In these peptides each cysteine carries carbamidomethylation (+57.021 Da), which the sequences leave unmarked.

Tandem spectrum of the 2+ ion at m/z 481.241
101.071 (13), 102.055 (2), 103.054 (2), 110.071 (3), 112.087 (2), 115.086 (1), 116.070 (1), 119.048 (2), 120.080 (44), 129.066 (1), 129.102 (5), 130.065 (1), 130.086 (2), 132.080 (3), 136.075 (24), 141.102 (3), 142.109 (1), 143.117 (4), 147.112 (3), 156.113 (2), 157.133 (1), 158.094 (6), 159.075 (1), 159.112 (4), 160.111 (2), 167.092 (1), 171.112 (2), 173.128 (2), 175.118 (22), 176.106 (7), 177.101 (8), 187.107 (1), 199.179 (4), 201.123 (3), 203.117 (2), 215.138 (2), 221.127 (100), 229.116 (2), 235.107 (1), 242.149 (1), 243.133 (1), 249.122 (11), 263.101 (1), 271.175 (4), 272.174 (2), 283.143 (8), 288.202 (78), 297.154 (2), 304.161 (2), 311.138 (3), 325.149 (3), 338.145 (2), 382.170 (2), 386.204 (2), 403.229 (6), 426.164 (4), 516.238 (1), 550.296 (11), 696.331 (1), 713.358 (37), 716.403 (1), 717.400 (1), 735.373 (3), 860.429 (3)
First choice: TFYFDIR
Estimated confidence: near certain, 99%
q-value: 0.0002
Precursor neutral mass: 960.467 Da
Assigned peaks: 112.087 [imm(R-17)] | 120.080 [imm(F)] | 136.075 [imm(Y)] | 158.094 [y1-17] | 175.118 [y1] | 201.123 [internal DI-28] | 221.127 [a2] | 229.116 [internal DI] | 235.107 [internal FD-28] | 249.122 [b2] | 263.101 [internal FD] | 271.175 [y2-17] | 283.143 [internal FY-28] | 288.202 [y2] | 311.138 [internal FY] | 386.204 [y3-17] | 403.229 [y3] | 426.164 [internal YFD] | 550.296 [y4] | 696.331 [y5-17] | 713.358 [y5] | 860.429 [y6]

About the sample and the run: Proteolysis: trypsin. Instrument = Q Exactive HF; fragmentation = HCD.